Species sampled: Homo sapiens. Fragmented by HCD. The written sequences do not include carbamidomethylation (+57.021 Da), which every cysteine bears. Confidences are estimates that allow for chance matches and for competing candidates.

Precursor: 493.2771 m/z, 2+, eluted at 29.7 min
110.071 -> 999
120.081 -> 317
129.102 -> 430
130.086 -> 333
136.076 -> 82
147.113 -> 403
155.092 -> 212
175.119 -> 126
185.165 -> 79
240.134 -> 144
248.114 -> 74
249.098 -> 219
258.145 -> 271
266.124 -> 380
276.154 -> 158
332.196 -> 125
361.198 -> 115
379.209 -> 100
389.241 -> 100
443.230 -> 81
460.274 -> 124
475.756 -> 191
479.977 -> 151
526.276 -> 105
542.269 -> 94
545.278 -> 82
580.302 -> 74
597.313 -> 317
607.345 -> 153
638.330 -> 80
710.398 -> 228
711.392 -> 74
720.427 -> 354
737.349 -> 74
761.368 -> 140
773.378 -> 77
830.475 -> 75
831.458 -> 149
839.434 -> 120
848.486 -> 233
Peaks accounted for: 147.113 -> y(1); 276.154 -> y(2); 389.241 -> y(3); 460.274 -> y(4); 607.345 -> y(5); 720.427 -> y(6); 848.486 -> y(7); 266.124 -> b(2); 379.209 -> b(3); 526.276 -> b(4); 597.313 -> b(5); 710.398 -> b(6); 839.434 -> b(7); 129.102 -> y(1)-H2O; 130.086 -> y(1)-NH3; 258.145 -> y(2)-H2O; 830.475 -> y(7)-H2O; 831.458 -> y(7)-NH3; 248.114 -> b(2)-H2O; 249.098 -> b(2)-NH3; 361.198 -> b(3)-H2O; 332.196 -> LFA internal; 110.071 -> imm H; 120.081 -> imm F
Putative peptide: HQLFALEK
How sure: 98%
Other contenders: n/a
Modifications: none; Chemical formula: C46H72N12O12; Mass error: +0.4 ppm; Matched intensity: 77%